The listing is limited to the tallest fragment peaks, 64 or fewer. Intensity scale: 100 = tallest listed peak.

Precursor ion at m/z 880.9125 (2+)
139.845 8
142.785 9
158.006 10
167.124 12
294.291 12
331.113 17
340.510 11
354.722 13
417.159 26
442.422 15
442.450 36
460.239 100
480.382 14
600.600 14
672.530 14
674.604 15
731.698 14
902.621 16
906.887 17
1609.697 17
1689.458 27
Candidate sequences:
  DTAEVQEETANIPESK	0.60
Observed mass: 1759.810 Da
Ions assigned:
139.845 8 n/a
142.785 9 n/a
158.006 10 n/a
167.124 12 n/a
294.291 12 n/a
331.113 17 n/a
340.510 11 n/a
354.722 13 n/a
417.159 26 b4
442.422 15 n/a
442.450 36 n/a
460.239 100 y4
480.382 14 n/a
600.600 14 n/a
672.530 14 n/a
674.604 15 n/a
731.698 14 n/a
902.621 16 n/a
906.887 17 n/a
1609.697 17 n/a
1689.458 27 n/a

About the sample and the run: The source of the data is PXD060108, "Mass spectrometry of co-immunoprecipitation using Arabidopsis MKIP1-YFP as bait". organism=Arabidopsis thaliana. Recorded for this sample: strain: Col-0; extract: anti-YFP co-immunoprecipitate. Digestion enzyme: trypsin. The mass spectrometer was Q Exactive. Fragment peaks have been charge-reduced to 1+ wherever their charge could be determined.